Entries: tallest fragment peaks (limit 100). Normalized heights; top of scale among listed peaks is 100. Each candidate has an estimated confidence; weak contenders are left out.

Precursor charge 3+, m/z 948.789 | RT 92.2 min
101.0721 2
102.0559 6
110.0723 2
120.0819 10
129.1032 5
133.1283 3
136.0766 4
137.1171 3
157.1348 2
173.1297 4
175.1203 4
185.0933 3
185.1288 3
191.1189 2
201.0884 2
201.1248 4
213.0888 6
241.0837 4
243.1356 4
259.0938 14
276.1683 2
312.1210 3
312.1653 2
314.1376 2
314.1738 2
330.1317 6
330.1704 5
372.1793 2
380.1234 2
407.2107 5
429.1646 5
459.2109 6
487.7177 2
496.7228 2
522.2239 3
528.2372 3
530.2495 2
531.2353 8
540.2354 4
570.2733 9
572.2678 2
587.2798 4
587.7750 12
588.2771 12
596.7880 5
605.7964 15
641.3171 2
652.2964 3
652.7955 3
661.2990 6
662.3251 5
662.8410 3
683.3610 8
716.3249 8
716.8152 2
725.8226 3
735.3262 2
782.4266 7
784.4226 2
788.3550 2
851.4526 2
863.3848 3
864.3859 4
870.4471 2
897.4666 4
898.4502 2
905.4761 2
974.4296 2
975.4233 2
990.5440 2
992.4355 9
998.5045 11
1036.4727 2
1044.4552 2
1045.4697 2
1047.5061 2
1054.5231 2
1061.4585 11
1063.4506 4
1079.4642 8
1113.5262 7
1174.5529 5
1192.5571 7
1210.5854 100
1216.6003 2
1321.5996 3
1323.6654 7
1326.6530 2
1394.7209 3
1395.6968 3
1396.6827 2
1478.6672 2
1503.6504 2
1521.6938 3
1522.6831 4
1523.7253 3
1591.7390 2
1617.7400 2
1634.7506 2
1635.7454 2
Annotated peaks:
ion	m/z
y(1) +R	175.1203
y(2) +T	276.1683
y(3) +M	407.2107
y(4) +Y	570.2733
y(5) +L	683.3610
y(6) +V	782.4266
y(7) +D	897.4666
y(8) +T	998.5045
y(9) +D	1113.5262
y(10) +P	1210.5854
y(10)²⁺	605.7964
y(11) +L	1323.6654
y(11)²⁺	662.3251
y(12) +A	1394.7209
y(13) +E	1523.7253
b(5)	587.2798
b(6) +E	716.3249
b(7) +F	863.3848
b(8) +E	992.4355
b(8)²⁺	496.7228
b(9) +S	1079.4642
b(9)²⁺	540.2354
b(10) +I	1192.5571
b(10)²⁺	596.7880
b(11) +E	1321.5996
b(11)²⁺	661.2990
b(12)²⁺ +E	725.8226
b(13) +A	1521.6938
b(14) +L	1634.7506
y(14)-NH3	1635.7454
b(3)-H2O	312.1653
b(8)-H2O	974.4296
b(8)-NH3	975.4233
b(8)-H2O²⁺	487.7177
b(9)-H2O	1061.4585
b(9)-H2O²⁺	531.2353
b(10)-H2O	1174.5529
b(10)-H2O²⁺	587.7750
b(10)-NH3²⁺	588.2771
b(11)-H2O²⁺	652.2964
b(11)-NH3²⁺	652.7955
b(12)-H2O²⁺	716.8152
b(13)-H2O	1503.6504
b(14)-NH3	1617.7400
AL-CO internal	157.1348
SI-CO internal	173.1297
PD-CO internal	185.0933
AL internal	185.1288
EA internal	201.0884
SI internal	201.1248
PD internal	213.0888
EE-H2O internal	241.0837
IE internal	243.1356
EE internal	259.0938
EEA-H2O internal	312.1210
PDT internal	314.1376
EAL internal	314.1738
EEA internal	330.1317
ESI internal	330.1704
IEE internal	372.1793
PDTD internal	429.1646
ESIE internal	459.2109
PDTDVL internal	641.3171
imm Q	101.0721
imm E	102.0559
imm F	120.0819
imm Y	136.0766
Leading candidate: [Carbamyl]-GTKQEEFESIEEALPDTDVLYMTR (near certain)
Modifications: carbamylation on the N-terminus
Molecular formula: C122H190N30O46S
Share of listed intensity explained: 84%
Bond coverage: 19 of 23
Protein match: Multifunctional protein CAD (CAD, P27708)
Residues: 2123-2146
Taxon: Homo sapiens
Neutral mass: 2843.345 Da
Stretches of unproven order: G1-E5

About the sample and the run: The origin of the sample is Homo sapiens. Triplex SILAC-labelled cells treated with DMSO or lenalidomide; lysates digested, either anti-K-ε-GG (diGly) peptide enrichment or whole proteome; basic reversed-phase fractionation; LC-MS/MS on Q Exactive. Recorded for this sample: extract: whole proteome; method: triplex SILAC (light/medium/heavy), basic reversed-phase fractionation, Q Exactive; silac mix: light DMSO, medium lenalidomide 1 uM, heavy lenalidomide 10 uM; fraction: 22. The protease here was trypsin. Which fragmentation method? HCD.